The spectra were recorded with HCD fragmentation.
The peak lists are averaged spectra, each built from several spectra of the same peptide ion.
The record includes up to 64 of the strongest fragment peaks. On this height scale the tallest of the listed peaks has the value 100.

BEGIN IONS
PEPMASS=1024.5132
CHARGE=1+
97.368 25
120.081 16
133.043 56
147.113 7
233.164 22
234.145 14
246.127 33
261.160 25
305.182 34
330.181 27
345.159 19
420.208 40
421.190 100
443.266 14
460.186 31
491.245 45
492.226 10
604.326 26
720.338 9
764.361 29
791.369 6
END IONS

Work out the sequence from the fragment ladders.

At charge 1+, a precursor m/z of 1024.5132 gives a neutral mass of 1023.506 Da.

From the C-terminus, the y series, with water plus one proton (19.018) as its origin:
y1 147.113: +128.095 = K
y2 234.145: +87.032 = S
y3 305.182: +71.037 = A
y4 420.208: +115.026 = D
y5 491.245: +71.037 = A
y6 604.326: +113.081 = L/I
y? 764.361: +160.035 = a gap that may be C + G (this step gives no order)
Difference between MH+ and the last y ion: 260.15 = a gap that may be F + L/I (this step gives no order)

b series, read from the N-terminus, starting from a proton (1.007):
b2 261.160: +260.153 = a gap that may be F + L/I (this step gives no order)
b? 421.190: +160.030 = a gap that may be C + G (this step gives no order)
b? 720.338: +299.148 = a gap that may be L/I + W (this step gives no order)
b? 791.369: +71.031 = A
From: last b ion; to: whole peptide (MH+ - H2O); difference: 215.13 = a gap that may be K + S (this step gives no order)

What the steps support is [260.153][160.030]LADASK; they leave the rest open. Any L could be I.

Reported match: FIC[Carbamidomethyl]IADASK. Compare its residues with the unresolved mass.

260.153: FI, 260.152 by calculation
160.030: C[Carbamidomethyl], 160.031 by calculation
The whole peptide comes to 1023.506 Da, against 1023.506 measured.

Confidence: firm
Matched peaks: {"F immonium": 120.081, "C(cam) immonium": 133.043, "y1": 147.113, "a2": 233.164, "y2": 234.145, "b2": 261.160, "y3": 305.182, "int C[Carbamidomethyl]IA": 345.159, "y4": 420.208, "b3": 421.190, "int C[Carbamidomethyl]IAD": 460.186, "y5": 491.245, "y6": 604.326, "b6": 720.338, "y7": 764.361, "b7": 791.369}